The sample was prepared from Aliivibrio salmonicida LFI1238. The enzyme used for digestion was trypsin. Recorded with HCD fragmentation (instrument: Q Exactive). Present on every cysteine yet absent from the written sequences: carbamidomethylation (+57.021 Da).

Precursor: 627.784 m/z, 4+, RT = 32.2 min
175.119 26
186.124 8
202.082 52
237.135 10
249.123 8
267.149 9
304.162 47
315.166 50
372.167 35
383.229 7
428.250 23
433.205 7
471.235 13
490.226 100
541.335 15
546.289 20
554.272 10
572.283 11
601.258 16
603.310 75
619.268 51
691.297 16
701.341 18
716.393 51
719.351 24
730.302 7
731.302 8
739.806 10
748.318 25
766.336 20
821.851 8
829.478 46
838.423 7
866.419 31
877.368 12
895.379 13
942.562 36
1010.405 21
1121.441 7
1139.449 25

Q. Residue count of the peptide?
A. The peptide is 21 residues long.

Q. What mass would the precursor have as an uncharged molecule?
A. Subtract 1.00728 from the m/z and multiply the result by 4: 2507.107 Da.

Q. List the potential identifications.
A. YAHVTFFFNGGKEDEFEGEER
ID confidence: 99%

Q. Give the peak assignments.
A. 175.119 = y1, 186.124 = int. GK, 237.135 = int. HV, 249.123 = int. TF, 304.162 = y2, 315.166 = int. GKE, 372.167 = b3, 433.205 = y3, 471.235 = b4, 490.226 = y4, 554.272 = b5-H2O, 572.283 = b5, 601.258 = y5-H2O, 619.268 = y5, 691.297 = y12^2, 701.341 = b6-H2O, 719.351 = b6, 739.806 = y13-NH3^2, 748.318 = y13^2, 766.336 = y6, 821.851 = y14^2, 838.423 = a7, 866.419 = b7, 877.368 = y7-H2O, 895.379 = y7, 1010.405 = y8, 1121.441 = y9-H2O, 1139.449 = y9

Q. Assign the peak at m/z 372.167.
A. The ion b3 accounts for m/z 372.167: the first 3 residues (YAH), charge 1+.

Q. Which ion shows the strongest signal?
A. m/z 490.226 represents y4, namely the last 4 residues (GEER), charge 1+.

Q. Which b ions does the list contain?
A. b3, b4, b5, b6 and b7.

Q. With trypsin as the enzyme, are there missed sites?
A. n = 1; after K12.